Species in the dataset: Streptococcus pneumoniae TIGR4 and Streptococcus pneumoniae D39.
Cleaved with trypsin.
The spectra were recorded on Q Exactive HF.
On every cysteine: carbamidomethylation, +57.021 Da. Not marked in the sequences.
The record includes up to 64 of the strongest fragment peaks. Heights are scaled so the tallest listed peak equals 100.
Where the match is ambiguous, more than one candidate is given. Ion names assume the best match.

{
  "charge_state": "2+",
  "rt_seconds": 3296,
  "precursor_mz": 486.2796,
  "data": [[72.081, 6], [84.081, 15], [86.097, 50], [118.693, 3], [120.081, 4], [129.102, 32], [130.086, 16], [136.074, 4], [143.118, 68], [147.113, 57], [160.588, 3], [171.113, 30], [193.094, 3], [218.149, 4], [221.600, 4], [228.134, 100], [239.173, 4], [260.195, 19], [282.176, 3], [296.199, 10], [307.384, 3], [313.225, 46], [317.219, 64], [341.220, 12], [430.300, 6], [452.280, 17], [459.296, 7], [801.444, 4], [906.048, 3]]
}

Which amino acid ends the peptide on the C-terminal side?
It is lysine (K).

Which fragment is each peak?
147.113 [y_1] | 218.149 [y_2] | 459.296 [y_4] | 801.444 [y_8] | 171.113 [b_2] | 228.134 [b_3] | 129.102 [y_1-H2O] | 130.086 [y_1-NH3] | 143.118 [a_2] | 341.220 [int. VLQ] | 72.081 [immonium V] | 84.081 [immonium K-NH3] | 86.097 [immonium L/I]

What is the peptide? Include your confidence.
GLGDAVLQAK - 98%

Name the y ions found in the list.
y1, y2, y4 and y8.

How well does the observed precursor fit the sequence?
Taking 486.2796 as the calculated m/z, the error equals -0.1 ppm.

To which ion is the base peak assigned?
The peak at m/z 228.134 belongs to b_3, i.e. the first 3 residues (GLG), charge 1+.

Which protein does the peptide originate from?
UTP--glucose-1-phosphate uridylyltransferase (cap4C, P58313, Streptococcus pneumoniae), residues 109 to 118.